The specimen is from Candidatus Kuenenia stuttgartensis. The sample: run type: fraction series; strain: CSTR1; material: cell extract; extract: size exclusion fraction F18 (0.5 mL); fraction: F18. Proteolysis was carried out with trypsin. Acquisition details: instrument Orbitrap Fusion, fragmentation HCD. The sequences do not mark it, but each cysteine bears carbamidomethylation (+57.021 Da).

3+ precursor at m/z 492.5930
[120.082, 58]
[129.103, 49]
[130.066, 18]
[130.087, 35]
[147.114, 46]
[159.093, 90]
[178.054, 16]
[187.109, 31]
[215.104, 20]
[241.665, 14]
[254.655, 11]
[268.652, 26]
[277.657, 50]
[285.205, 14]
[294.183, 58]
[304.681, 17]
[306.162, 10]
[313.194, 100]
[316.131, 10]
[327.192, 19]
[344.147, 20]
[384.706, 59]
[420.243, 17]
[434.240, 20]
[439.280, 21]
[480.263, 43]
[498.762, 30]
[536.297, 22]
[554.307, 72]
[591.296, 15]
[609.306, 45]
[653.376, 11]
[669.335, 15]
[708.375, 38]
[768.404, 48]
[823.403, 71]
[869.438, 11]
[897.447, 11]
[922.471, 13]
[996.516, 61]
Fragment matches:
- y_1 +K, 147.114
- y_2 +F, 294.183
- y_3 +W, 480.263
- y_4 +E, 609.306
- y_5 +V, 708.375
- y_6 +D, 823.403
- y_7 +V, 922.471
- b_2 +RK, 285.205
- b_4 +PG, 439.280
- b_5 +D, 554.307
- b_5++, 277.657
- b_6 +V, 653.376
- b_6++, 327.192
- b_7 +D, 768.404
- b_7++, 384.706
- b_8++ +V, 434.240
- b_9 +E, 996.516
- b_9++, 498.762
- y_1-H2O, 129.103
- y_1-NH3, 130.087
- y_4-H2O, 591.296
- b_5-H2O, 536.297
- b_5-H2O++, 268.652
- int(DV-CO), 187.109
- int(DV), 215.104
- int(EW), 316.131
- int(DVE), 344.147
- F immonium, 120.082
- W immonium, 159.093
Best match: RKPGDVDVEWFK
Confidence: 99%
Calculated monoisotopic mass: 1474.7569 Da
From protein: Hydroxylamine oxidoreductase (hao, Q1PX48)
Precursor neutral mass: 1474.757 Da